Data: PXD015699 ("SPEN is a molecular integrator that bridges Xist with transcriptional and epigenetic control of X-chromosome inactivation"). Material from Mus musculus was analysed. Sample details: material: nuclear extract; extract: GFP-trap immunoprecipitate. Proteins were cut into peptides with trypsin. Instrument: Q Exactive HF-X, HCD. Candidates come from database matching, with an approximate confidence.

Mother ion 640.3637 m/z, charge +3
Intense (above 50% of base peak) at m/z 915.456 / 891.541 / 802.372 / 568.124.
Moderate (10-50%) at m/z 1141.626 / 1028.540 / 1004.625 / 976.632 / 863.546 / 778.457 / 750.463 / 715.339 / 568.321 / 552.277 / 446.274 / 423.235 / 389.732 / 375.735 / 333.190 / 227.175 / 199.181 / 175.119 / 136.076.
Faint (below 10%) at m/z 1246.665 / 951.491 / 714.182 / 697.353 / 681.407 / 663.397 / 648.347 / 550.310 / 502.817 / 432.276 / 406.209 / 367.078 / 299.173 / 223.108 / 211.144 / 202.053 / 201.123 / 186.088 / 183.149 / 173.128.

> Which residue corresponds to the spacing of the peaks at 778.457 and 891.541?
Delta = 113.084; match: leucine or isoleucine (L/I) (residue mass 113.084).

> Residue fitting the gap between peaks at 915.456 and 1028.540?
The gap comes to 113.084. The residue that fits is leucine or isoleucine (L/I), residue mass 113.084.

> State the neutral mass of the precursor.
The expression (m/z − 1.00728) × 3 evaluates to 1918.069 Da.

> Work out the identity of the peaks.
175.12,y1 +R
423.24,y3 +TF
552.28,y4 +E
715.34,y5 +Y
802.37,y6 +S
915.46,y7 +I
1028.54,y8 +I
1141.63,y9 +L
568.32,b6
333.19,b7++ +P
778.46,b8 +I
389.73,b8++
891.54,b9 +L
446.27,b9++
1004.63,b10 +I
502.82,b10++
406.21,y3-NH3
550.31,b6-H2O
648.35,b7-NH3
750.46,a8
863.55,a9
976.63,a10
173.13,IS-CO internal
183.15,PI-CO internal
199.18,IL-CO internal
201.12,IS internal
211.14,PI internal
227.18,IL internal
136.08,Y immonium

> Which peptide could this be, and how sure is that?
GARVPSPILIISYETFR (99%)

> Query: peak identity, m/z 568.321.
m/z 568.321 is assigned as b6, that is, the first 6 residues (GARVPS), charge 1+.

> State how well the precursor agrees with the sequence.
m/z (calc) = 640.3632; error = +0.9 ppm.